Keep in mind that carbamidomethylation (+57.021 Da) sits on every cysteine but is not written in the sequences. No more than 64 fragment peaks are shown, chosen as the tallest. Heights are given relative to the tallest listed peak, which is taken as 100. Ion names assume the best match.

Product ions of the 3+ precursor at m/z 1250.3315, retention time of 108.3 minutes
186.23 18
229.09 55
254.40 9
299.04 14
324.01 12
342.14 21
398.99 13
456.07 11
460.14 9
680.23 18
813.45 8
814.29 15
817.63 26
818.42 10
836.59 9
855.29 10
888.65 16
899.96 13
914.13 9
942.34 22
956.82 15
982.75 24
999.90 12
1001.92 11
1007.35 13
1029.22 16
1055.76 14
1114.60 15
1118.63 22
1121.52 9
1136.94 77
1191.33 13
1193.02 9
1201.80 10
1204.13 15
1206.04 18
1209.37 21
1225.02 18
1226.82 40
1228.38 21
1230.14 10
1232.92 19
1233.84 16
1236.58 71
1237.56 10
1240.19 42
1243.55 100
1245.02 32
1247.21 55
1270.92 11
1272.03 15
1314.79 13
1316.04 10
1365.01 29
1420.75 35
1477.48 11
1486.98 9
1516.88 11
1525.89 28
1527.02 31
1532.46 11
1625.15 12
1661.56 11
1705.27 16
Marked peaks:
y4: 460.14
y11: 1114.60
y14 +PWQ: 1525.89
y23^2: 1270.92
y26^2 +IVS: 1420.75
y32^3: 1136.94
b2 +(carb)-AN: 229.09
b3 +I: 342.14
b17^2: 914.13
y28-H2O^2: 1532.46
b23^3 or b16-H2O^2: 836.59
y14+i: 1527.02
Potential peptides:
1) (carb)-ANIGPGDEIIVSTIEHHANIVPWQLLAQATGATIR (possible, 40%)
Precursor neutral mass: 3747.973 Da

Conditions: Sample: Methylorubrum extorquens PA1. The sample: strain: PA1; material: bacterial cells. The proteins were cleaved with trypsin. Spectra were recorded on Orbitrap Fusion using HCD fragmentation. Fragments were measured at unit resolution, so match them within 0.5 m/z.